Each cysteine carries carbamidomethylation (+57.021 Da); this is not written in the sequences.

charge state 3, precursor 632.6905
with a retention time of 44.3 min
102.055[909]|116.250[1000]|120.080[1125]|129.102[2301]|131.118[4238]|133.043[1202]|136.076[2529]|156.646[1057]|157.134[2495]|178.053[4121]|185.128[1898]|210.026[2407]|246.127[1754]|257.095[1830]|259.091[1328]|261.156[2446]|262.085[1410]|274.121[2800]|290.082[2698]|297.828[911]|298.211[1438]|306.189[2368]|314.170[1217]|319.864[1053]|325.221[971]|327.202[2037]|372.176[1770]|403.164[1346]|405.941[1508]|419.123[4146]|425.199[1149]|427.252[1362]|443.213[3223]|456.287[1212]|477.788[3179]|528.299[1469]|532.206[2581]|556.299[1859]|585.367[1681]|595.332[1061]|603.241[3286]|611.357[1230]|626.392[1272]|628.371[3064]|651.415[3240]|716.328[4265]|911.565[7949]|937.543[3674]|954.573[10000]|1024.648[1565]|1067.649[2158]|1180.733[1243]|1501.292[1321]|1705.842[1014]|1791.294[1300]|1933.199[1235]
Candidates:
  ICEEIAIIPTKPLR(cit)NK	0.80
Peak labels:
  954.573 y8
  716.328 b6
  419.123 CEE internal
  937.543 y8-NH3
  443.213 EEIA internal
  477.788 y8(2+)
  628.371 y5
  274.121 b2
  532.206 b4
  261.156 y2
  129.102 y1-H2O
  1067.649 y9
  327.202 PTK internal
  372.176 EEI internal
  246.127 a2
  298.211 IAI internal
  427.252 EIAI internal
  403.164 b3
  626.392 y11(2+)
  1180.733 y10
  611.357 y5-NH3
  314.170 EIA internal
  133.043 C(cam) immonium
  102.055 E immonium

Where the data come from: enzyme=trypsin. Instrument: Q Exactive (fragmentation by HCD).